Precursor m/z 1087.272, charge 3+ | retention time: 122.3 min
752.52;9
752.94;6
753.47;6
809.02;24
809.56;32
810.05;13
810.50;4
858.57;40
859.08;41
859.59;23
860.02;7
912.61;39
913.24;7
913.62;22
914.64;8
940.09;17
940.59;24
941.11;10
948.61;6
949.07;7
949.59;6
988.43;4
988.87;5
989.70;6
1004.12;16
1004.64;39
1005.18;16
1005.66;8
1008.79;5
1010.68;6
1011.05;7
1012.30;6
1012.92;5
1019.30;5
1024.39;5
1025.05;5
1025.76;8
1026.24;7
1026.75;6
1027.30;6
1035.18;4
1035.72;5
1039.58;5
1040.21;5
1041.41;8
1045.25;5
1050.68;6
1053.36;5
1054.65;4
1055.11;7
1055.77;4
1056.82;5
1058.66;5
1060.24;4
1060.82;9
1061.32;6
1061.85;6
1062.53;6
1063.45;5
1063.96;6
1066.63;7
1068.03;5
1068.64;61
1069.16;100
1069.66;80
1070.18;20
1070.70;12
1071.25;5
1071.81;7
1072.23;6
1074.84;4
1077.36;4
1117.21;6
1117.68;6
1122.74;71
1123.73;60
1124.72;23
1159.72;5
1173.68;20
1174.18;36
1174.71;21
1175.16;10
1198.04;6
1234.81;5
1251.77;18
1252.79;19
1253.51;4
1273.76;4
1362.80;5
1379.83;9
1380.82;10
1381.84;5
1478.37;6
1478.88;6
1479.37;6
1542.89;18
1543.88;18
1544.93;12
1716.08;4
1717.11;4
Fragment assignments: y8 = 912.61, y9 = 1025.76, y10 = 1122.74, y11 = 1251.77, y12 = 1380.82, b7++ = 752.52, b8++ = 809.02, b9 = 1716.08, b9++ = 858.57, b10++ = 940.09, b11++ = 1004.64, b12++ = 1069.16, b13++ = 1117.68, b14++ = 1174.18, b21++ = 1542.89, y21-H2O++ = 1252.79, y10 M+1 = 1123.73, y12 M+1 = 1381.84, b9 M+1 = 1717.11
Candidates:
- [+304.2054]-K[+304.2054]LAQQYYLVYQ[+0.9840]EPIPTAQLVQR picked at isotope +1 (moderate, 65%)
- [+304.2054]-K[+304.2054]LAQ[+0.9840]QYYLVYQEPIPTAQLVQR picked at isotope +1 (very weak, 15%)

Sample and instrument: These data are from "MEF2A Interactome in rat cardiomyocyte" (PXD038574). Sample: Rattus norvegicus. Recorded for this sample: strain: Sprague Dawley; material: primary neonatal cardiomyocytes; treatment: anti-Flag immunoprecipitation; medium: DMEM/F12 with 10% fetal bovine serum; mixed conditions: 3 Flag-MEF2A transfected and 3 non-transfected control IPs. Proteins were proteolysed with trypsin. Instrument used: Orbitrap Fusion. Fragmentation used: CID. Low-resolution MS/MS; allow 0.5 m/z on fragment masses.